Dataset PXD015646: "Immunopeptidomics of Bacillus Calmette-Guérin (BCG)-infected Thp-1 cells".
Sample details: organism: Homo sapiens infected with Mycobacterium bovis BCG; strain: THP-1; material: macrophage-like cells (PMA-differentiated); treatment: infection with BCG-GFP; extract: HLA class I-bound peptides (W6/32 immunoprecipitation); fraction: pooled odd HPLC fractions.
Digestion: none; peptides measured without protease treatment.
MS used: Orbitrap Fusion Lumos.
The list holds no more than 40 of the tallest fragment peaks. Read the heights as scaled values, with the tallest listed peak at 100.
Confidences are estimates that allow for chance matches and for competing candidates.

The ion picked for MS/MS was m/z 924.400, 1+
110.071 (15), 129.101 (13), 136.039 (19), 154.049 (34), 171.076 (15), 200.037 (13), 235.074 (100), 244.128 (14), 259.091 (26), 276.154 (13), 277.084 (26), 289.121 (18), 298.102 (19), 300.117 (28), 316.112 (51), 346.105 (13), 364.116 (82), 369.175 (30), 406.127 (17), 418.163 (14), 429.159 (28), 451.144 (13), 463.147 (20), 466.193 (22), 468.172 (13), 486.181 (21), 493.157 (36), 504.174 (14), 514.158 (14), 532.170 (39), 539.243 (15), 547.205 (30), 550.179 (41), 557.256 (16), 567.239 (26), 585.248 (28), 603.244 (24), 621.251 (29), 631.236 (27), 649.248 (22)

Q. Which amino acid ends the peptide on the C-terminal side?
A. Valine (V).

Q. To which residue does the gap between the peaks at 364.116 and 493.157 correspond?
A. Gap of 129.041 observed, consistent with residue mass 129.043 for glutamate (E).

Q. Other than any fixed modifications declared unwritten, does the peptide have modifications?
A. Yes. What should be reported: oxidation on M2.

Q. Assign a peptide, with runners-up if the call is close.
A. SM(+15.99)EEGVSAV (confident, 99%)

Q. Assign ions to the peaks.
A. y(3) at 276.154 | b(2) at 235.074 | b(3) at 364.116 | b(4) at 493.157 | b(5) at 550.179 | b(6) at 649.248 | b(2)-CH4SO at 171.076 | b(3)-CH4SO at 300.117 | b(4)-CH4SO at 429.159 | b(5)-CH4SO at 486.181 | b(5)-H2O at 532.170 | b(6)-CH4SO at 585.248 | b(6)-H2O at 631.236 | a(6) at 621.251 | int. GVS at 244.128 | int. EEG-H2O at 298.102 | int. EEG at 316.112 | int. M(+15.99)EE at 406.127 | int. M(+15.99)EEG at 463.147